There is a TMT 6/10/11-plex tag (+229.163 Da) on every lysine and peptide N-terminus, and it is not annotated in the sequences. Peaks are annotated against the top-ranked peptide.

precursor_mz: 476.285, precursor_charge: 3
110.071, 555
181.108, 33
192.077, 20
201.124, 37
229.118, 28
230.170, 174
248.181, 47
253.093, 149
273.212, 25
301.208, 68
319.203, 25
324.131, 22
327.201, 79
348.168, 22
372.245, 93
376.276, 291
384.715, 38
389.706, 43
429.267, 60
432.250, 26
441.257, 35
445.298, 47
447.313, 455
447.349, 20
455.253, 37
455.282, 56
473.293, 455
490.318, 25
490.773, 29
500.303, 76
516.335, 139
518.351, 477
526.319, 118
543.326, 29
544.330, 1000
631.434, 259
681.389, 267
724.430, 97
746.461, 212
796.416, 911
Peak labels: 110.07 [immonium H] | 201.12 [int DL-CO] | 229.12 [int DL] | 230.17 [whole tag] | 253.09 [int HD] | 273.21 [a1] | 301.21 [b1] | 324.13 [int AHD] | 372.25 [b2] | 376.28 [y1] | 389.71 [b6-H2O^2] | 445.30 [a3] | 447.31 [y2] | 455.25 [b7^2] | 455.28 [b3-H2O] | 473.29 [b3] | 490.77 [b8^2] | 516.34 [a4] | 518.35 [y3] | 526.32 [b4-H2O] | 544.33 [b4] | 631.43 [y4] | 681.39 [b5] | 746.46 [y5] | 796.42 [b6]
Sequences that fit:
* AATAHDLAAK, probability 0.99
Chemical formula: C57[13C]8H109N15[15N]2O18
Calculated monoisotopic mass: 1425.8346 Da
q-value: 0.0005
Neutral mass: 1425.833 Da
Residues whose order the peaks leave open: none

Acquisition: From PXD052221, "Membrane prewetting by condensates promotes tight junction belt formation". The sample derives from Canis lupus familiaris. Sample details: strain: MDCK-II. The peptides result from digestion with trypsin. Spectra from Orbitrap Fusion Lumos.